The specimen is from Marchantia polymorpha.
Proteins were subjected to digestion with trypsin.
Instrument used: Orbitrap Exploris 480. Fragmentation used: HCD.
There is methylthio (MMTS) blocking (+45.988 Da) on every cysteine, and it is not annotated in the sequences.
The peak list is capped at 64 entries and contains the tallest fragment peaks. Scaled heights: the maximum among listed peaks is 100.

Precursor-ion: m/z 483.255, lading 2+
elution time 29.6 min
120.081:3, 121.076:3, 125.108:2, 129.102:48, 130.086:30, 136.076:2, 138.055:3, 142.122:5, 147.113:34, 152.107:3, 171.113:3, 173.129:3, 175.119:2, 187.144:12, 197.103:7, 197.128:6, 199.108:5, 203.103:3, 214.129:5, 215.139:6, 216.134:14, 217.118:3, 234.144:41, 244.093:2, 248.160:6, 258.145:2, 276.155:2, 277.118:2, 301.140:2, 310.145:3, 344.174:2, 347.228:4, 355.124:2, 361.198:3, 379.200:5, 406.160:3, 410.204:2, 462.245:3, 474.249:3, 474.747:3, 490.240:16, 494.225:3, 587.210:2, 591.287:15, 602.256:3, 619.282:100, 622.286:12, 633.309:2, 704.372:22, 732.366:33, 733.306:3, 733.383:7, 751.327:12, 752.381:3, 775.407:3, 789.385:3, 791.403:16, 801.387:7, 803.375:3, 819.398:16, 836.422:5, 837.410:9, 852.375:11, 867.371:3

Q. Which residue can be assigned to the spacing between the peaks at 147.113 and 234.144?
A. The observed gap, 87.031, agrees with the residue mass of serine (S), 87.032.

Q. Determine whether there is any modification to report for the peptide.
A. No modifications to list.

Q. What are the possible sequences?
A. GRFEEISK [0.99]

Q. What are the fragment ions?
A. 619.282: b5 | 129.102: y1-H2O | 234.144: y2 | 147.113: y1 | 732.366: b6 | 130.086: y1-NH3 | 704.372: a6 | 490.240: b4 | 819.398: b7 | 791.403: a7 | 591.287: a5 | 216.134: y2-H2O | 801.387: b7-H2O | 197.103: b2-NH3 | 214.129: b2 | 347.228: y3 | 120.081: imm F | 752.381: y6 | 602.256: b5-NH3 | 474.747: parent-NH3 2+ | 474.249: parent-H2O 2+ | 310.145: b5 2+ | 462.245: a4 | 217.118: y2-NH3 | 406.160: int(FEE) | 361.198: b3 | 301.140: b5-H2O 2+ | 277.118: int(FE) | 344.174: b3-NH3 | 410.204: b7 2+